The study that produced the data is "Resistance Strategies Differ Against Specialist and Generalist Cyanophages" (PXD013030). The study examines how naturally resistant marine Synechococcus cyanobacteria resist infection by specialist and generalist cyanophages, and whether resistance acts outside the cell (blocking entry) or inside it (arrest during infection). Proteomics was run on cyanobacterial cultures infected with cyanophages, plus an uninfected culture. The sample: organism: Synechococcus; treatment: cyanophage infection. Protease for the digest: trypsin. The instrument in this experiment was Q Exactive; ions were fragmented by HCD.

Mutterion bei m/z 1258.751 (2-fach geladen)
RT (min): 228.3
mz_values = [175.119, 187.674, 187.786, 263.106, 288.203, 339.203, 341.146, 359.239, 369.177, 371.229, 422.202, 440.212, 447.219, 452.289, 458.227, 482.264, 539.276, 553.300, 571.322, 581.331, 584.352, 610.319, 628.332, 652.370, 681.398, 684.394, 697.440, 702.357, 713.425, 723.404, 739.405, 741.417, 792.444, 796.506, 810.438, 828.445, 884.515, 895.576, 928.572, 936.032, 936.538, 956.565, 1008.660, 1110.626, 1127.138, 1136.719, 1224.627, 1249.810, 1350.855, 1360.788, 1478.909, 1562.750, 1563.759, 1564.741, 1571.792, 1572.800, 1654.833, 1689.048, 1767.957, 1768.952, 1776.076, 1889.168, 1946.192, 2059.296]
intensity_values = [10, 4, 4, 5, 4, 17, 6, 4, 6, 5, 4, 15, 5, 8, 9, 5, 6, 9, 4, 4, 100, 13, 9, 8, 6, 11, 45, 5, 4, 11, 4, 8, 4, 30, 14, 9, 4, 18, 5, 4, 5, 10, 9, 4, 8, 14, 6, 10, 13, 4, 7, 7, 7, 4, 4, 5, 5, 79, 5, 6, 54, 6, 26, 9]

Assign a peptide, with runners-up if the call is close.
EAASVLGLSPLQTLQLVVLPQALR, probability 99%

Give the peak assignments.
y1: 175.119
y2: 288.203
internal PLQ: 339.203
b4-18: 341.146
y3: 359.239
internal ASVL: 371.229
b5-18: 440.212
b5: 458.227
b6-18: 553.300
y5: 584.352
b7-18: 610.319
b7: 628.332
internal PLQTLQ: 681.398
y6: 697.440
a8: 713.425
b8-18: 723.404
b8: 741.417
y7: 796.506
b9-18: 810.438
b9: 828.445
y8: 895.576
y9: 1008.660
y10: 1136.719
y11: 1249.810
y12: 1350.855
y13: 1478.909
y15: 1689.048
y16: 1776.076
y17: 1889.168
y18: 1946.192